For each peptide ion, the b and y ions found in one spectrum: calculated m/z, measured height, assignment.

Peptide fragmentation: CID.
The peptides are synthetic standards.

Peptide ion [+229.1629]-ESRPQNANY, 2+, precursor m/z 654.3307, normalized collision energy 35
296.124/8[y2] 350.203/4[b4^2] 359.213/31[b1] 414.232/6[b5^2] 431.712/2[y7^2] 446.245/8[b2] 471.254/27[b6^2] 475.228/6[y8^2] 481.204/8[y4] 506.772/29[b7^2]
563.794/100[b8^2] 602.346/40[b3] 609.263/21[y5] 699.399/4[b4] 706.315/23[y6] 827.457/6[b5] 862.417/4[y7] 941.500/6[b6] 949.449/48[y8] 1012.537/8[b7]
1126.580/4[b8]

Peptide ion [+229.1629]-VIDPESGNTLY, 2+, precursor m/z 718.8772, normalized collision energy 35
295.165/33[y2] 329.239/50[b1] 442.323/67[b2] 557.350/67[b3] 654.402/50[b4] 783.352/100[y7] 870.477/17[b6] 880.405/17[y8] 927.498/17[b7] 995.432/33[y9]
1041.541/33[b8] 1108.516/50[y10] 1142.589/83[b9]

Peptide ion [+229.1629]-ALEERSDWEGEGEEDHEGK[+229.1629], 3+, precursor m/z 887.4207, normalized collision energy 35
301.207/2[b1] 350.203/2[y4^2] 376.276/6[y1] 414.291/5[b2] 433.297/21[y2] 458.258/5[b6^2] 472.238/1[y6^2] 515.772/40[b7^2] 536.759/5[y7^2] 543.334/12[b3]
562.340/12[y3] 565.270/3[y8^2] 608.812/2[b8^2] 629.791/1[y9^2] 658.302/6[y10^2] 672.377/7[b4] 673.333/22[b9^2] 699.399/51[y4] 701.844/3[b10^2] 722.823/5[y11^2]
766.365/20[b11^2] 794.876/5[b12^2] 814.426/9[y5] 815.863/7[y12^2] 828.478/9[b5] 859.397/29[b13^2] 873.376/10[y13^2] 915.510/8[b6] 916.892/8[y14^2] 923.918/8[b14^2]
943.468/5[y6] 981.432/100[b15^2] 994.943/7[y15^2] 1030.537/15[b7] 1049.961/15[b16^2] 1059.464/16[y16^2] 1072.511/1[y7] 1114.483/21[b17^2] 1123.985/3[y17^2] 1129.532/23[y8]
1142.993/5[b18^2] 1180.527/5[y18^2] 1216.616/6[b8] 1258.575/1[y9] 1315.596/8[y10] 1345.659/5[b9] 1402.680/2[b10] 1444.639/1[y11] 1531.723/3[b11] 1630.718/9[y12]

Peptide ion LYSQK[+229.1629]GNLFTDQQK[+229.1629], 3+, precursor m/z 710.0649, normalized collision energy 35
316.700/6[y3^2] 376.276/76[y1] 424.737/6[y5^2] 498.272/12[y6^2] 504.334/59[y2] 510.787/12[b7^2] 554.814/12[y7^2] 567.329/41[b8^2] 611.835/41[y8^2] 632.393/100[y3]
640.346/12[y9^2] 640.864/35[b9^2] 691.388/65[b10^2] 747.420/65[y4] 748.901/47[b11^2] 812.930/35[b12^2] 818.975/12[y10^2] 848.468/100[y5] 849.503/47[b5] 876.960/41[b13^2]
883.004/12[y11^2] 926.520/29[y12^2] 995.536/65[y6] 1020.568/6[b7] 1108.620/12[y7] 1133.652/6[b8] 1280.720/6[b9] 1496.795/6[b11]

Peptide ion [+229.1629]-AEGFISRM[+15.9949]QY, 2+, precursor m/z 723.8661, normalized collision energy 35
301.207/15[b1] 310.140/3[y2] 430.250/47[b2] 457.175/9[y3] 480.734/2[y7^2] 487.271/11[b3] 495.782/33[b7^2] 569.300/16[b8^2] 573.766/2[y9^2] 613.276/5[y4]
633.329/100[b9^2] 634.340/71[b4] 700.308/24[y5] 747.424/40[b5] 813.392/10[y6] 834.456/18[b6] 960.461/6[y7] 990.557/14[b7] 1017.482/38[y8] 1137.592/3[b8]
1146.525/13[y9]

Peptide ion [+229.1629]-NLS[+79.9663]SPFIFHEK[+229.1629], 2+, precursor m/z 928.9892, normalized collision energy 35
344.213/28[b1] 376.276/60[y1] 451.768/3[y5^2] 457.297/29[b2] 505.318/23[y2] 525.303/8[y6^2] 573.829/7[y7^2] 617.345/8[y8^2] 624.296/6[b3] 642.377/40[y3]
676.834/14[b9^2] 700.844/100[y9^2] 711.328/9[b4] 741.355/63[b10^2] 757.386/13[y10^2] 789.446/60[y4] 808.380/10[b5] 902.530/19[y5] 955.449/5[b6] 1049.598/12[y6]
1068.533/22[b7] 1146.651/75[y7] 1215.601/26[b8] 1233.683/75[y8] 1352.660/8[b9] 1400.681/13[y9] 1481.703/13[b10] 1513.765/4[y10]

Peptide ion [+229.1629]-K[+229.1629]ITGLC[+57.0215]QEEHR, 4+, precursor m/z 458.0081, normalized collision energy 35
156.593/3[y2^2] 175.119/6[y1] 221.114/1[y3^2] 294.218/2[b1^2] 312.178/14[y2] 324.484/3[y7^3] 343.491/1[y8^3] 349.664/1[y5^2] 350.760/2[b2^2] 401.284/5[b3^2]
414.868/1[y10^3] 429.680/63[y6^2] 441.220/23[y3] 486.336/100[b5^2] 514.733/1[y8^2] 552.304/19[b10^3] 566.352/53[b6^2] 570.263/23[y4] 587.428/1[b1] 621.798/1[y10^2]
630.381/12[b7^2] 694.902/6[b8^2] 698.322/14[y5] 759.424/9[b9^2] 858.581/1[b4]

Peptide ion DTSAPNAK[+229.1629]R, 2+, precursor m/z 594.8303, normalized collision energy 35
175.119/1[y1] 407.758/12[y5^2] 443.277/7[y6^2] 486.793/9[y7^2] 537.317/100[y8^2] 657.284/1[b7] 814.510/9[y5] 1014.542/5[b8]

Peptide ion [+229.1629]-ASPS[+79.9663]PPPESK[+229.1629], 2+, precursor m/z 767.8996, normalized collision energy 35
301.207/3[b1] 376.276/3[y1] 388.239/12[b2] 463.308/6[y2] 485.292/2[b3] 525.757/1[y7^2] 617.800/2[y9^2] 652.290/11[b4] 689.403/8[y4] 749.343/10[b5]
786.456/3[y5] 883.509/100[y6] 1050.507/3[y7] 1072.491/3[b8] 1147.560/7[y8]